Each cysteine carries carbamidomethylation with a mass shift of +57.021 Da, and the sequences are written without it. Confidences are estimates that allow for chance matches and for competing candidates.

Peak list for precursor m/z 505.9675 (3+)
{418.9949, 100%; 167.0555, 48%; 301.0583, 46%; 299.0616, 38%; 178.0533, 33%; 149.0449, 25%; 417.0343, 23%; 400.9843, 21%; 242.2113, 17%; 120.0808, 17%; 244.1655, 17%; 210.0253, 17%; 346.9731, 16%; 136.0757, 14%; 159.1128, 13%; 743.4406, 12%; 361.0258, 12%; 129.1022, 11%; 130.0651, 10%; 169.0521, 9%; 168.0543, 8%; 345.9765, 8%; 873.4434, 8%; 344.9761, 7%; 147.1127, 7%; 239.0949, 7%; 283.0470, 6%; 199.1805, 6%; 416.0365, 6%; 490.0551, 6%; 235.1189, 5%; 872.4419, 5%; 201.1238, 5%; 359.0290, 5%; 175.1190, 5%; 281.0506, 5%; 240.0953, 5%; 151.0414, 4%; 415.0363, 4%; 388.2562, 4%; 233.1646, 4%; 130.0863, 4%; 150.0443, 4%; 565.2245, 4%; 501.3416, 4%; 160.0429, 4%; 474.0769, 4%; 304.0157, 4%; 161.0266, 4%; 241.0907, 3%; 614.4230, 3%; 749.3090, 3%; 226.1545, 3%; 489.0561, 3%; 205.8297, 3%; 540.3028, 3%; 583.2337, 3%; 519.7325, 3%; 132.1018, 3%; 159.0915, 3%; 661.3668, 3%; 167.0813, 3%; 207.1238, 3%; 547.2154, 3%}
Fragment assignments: 159.1128 [y(3)++] | 129.1022 [y(1)-H2O] | 147.1127 [y(1)] | 388.2562 [y(4)] | 130.0863 [y(1)-NH3] | 501.3416 [y(5)] | 614.4230 [y(6)]
Possible sequences:
- KM[Oxidation]LPESSLLIALGK [90%]
Mods: oxidation on M2; Formula: C68H122N16O20S; Matched intensity: 7%; Bond coverage: 5 of 13; Species: Homo sapiens; Precursor neutral mass: 1514.881 Da; Order taken from the database: K1-L8, L12-G13

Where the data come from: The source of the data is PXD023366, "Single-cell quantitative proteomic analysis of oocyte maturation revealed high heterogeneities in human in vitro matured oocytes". The sample material stems from Homo sapiens. Single oocytes lysed in RapiGest, reduced with DTT, alkylated with iodoacetamide, digested with trypsin, desalted on StageTips; label-free LC-MS/MS on a Q Exactive HF. The sample: material: oocyte (single cell); time: metaphase II; treatment: in vivo maturation. Cleavage enzyme: trypsin. Precursors were fragmented using HCD; instrument: Q Exactive HF.